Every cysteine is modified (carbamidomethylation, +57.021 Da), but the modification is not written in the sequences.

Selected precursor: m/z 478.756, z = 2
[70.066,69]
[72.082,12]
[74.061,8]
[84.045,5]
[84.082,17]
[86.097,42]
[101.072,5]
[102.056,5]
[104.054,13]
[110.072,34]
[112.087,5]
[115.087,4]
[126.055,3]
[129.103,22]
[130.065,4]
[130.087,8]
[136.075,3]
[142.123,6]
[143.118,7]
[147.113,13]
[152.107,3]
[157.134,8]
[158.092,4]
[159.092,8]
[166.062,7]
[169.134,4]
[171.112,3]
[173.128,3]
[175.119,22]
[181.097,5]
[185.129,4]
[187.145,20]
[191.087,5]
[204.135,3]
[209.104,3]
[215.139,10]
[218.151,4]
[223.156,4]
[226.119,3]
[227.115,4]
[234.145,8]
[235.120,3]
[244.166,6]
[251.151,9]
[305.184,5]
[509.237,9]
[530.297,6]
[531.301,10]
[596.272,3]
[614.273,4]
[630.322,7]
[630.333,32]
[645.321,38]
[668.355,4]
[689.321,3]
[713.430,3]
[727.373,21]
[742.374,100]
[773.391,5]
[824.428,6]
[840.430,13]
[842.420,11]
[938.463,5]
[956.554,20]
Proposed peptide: LTPPQGESK, 0.95
PTMs: none | Bond coverage: 4 of 8 | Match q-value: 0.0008 | Protein: Phosphoenolpyruvate carboxykinase [GTP] (pckG, A0ABY3YZD8) | Position in protein: 257-265 | Species: Streptomyces rimosus | Order not shown by the fragments: L1-T2, P4-E7
Assigned peaks: 147.113: y1, 234.145: y2, 645.321: y6, 742.374: y7, 215.139: b2, 129.103: y1-H2O, 130.087: y1-NH3, 187.145: a2, 226.119: internal PQ, 509.237: internal PPQGE, 596.272: internal PPQGES, 70.066: imm(P), 74.061: imm(T), 84.045: imm(E-H2O), 84.082: imm(K-NH3), 86.097: imm(L/I), 101.072: imm(Q), 102.056: imm(E)

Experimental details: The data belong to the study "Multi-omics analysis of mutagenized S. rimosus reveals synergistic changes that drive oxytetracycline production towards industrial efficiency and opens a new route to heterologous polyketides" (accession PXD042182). The material is from Streptomyces rimosus subsp. rimosus. The sample: material: cells. Cleavage enzyme: trypsin. Analysis was carried out on Q Exactive HF. Peaks come from MaxQuant's processed lists, in which most multiply charged fragments are given as 1+.